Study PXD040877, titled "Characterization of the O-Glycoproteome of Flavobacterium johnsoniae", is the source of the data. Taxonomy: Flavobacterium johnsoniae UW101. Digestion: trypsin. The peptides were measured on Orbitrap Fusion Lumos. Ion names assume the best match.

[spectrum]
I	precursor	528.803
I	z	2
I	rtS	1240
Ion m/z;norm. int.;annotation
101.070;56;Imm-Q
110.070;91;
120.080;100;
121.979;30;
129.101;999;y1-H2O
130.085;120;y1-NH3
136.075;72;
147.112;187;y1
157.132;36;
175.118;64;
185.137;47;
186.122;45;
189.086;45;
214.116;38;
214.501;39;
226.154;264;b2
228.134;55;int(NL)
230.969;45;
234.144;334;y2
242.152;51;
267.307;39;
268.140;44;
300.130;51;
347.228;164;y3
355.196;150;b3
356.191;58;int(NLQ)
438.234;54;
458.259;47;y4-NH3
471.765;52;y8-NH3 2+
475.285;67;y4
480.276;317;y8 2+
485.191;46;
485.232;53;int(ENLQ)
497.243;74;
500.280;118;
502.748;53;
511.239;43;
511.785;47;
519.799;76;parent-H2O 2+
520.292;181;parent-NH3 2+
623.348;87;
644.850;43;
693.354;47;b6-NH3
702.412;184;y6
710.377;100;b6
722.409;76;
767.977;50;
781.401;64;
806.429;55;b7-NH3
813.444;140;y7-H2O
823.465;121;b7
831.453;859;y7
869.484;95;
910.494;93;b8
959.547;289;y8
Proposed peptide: PKENLQLSK
ID confidence: 0.99
Could also be: n/a
Theoretical neutral mass: 1055.5975 Da
Explained intensity: 75%
Bonds covered: 7 of 8
Observed mass: 1055.591 Da